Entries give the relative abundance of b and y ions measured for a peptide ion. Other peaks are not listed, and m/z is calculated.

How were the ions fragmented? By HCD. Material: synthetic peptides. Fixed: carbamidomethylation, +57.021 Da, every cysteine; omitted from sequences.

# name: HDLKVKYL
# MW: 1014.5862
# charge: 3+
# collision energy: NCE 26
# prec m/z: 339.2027
m/z	intensité	attribution
132.102	34	y1
253.093	100	b2
295.165	11	y2
297.174	8	b5²⁺
325.715	6	y5²⁺
361.221	18	b6²⁺
366.177	14	b3
382.257	10	y6²⁺
423.260	12	y3
442.753	13	b7²⁺
522.329	12	y4
650.424	11	y5

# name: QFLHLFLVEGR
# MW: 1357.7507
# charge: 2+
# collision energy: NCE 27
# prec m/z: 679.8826
m/z	intensité	attribution
175.119	5	y1
232.140	32	y2
276.134	25	b2
361.183	15	y3
389.218	22	b3
460.251	18	y4
485.777	53	y8²⁺
526.277	17	b4
542.319	33	y9²⁺
573.336	32	y5
615.853	15	y10²⁺
639.361	20	b5
720.404	100	y6
786.430	8	b6
833.488	86	y7
899.514	6	b7
970.547	74	y8
998.582	6	b8
1083.631	40	y9
1127.625	6	b9

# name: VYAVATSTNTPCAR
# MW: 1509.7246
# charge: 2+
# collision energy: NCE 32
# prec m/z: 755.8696
m/z	intensité	attribution
175.119	6	y1
246.156	2	y2
263.139	78	b2
334.176	100	b3
433.245	8	b4
503.239	35	y4
504.232	7	y9²⁺
604.287	11	y5
718.330	17	y6
819.378	24	y7
906.410	44	y8
1007.457	68	y9
1078.495	89	y10
1177.563	22	y11
1248.600	25	y12

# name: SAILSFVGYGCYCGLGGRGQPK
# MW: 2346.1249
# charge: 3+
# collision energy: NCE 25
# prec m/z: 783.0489
m/z	intensité	attribution
159.076	4	b2
244.166	10	y2
272.160	37	b3
385.245	8	b4
472.277	5	b5
596.798	1	y11²⁺
619.345	4	b6
676.814	4	y12²⁺
699.390	4	y7
705.324	21	y13²⁺
718.413	3	b7
775.435	1	b8
786.856	20	y14²⁺
815.367	100	y15²⁺
864.901	55	y16²⁺
869.495	3	y9
938.435	47	y17²⁺
981.951	97	y18²⁺
1029.526	4	y10
1038.493	54	y19²⁺
1095.035	5	y20²⁺
1192.589	1	y11
1409.641	2	y13

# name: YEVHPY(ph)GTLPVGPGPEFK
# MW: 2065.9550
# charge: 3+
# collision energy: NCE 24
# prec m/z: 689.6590
m/z	intensité	attribution
147.113	4	y1
294.181	3	y2
337.679	6	y6²⁺
366.190	7	y7²⁺
464.250	100	y9²⁺
514.200	5	b8²⁺
520.792	5	y10²⁺
529.241	5	b4
570.742	8	b9²⁺
577.298	4	y5
619.268	8	b10²⁺
674.351	26	y6
697.313	4	b12²⁺
731.372	54	y7
830.441	16	y8
927.493	49	y9
1027.392	23	b8
1140.476	74	b9
1336.597	4	b11
1393.619	2	b12

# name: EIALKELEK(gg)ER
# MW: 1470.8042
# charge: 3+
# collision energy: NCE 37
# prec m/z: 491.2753
m/z	intensité	attribution
175.119	24	y1
243.134	8	b2
273.653	2	y3²⁺
304.162	22	y2
523.285	50	y7²⁺
546.299	51	y3
555.350	4	b5
579.828	10	y8²⁺
615.346	14	y9²⁺
675.342	52	y4
684.393	3	b6
788.426	68	y5
917.469	100	y6
1045.564	26	y7
1158.648	2	y8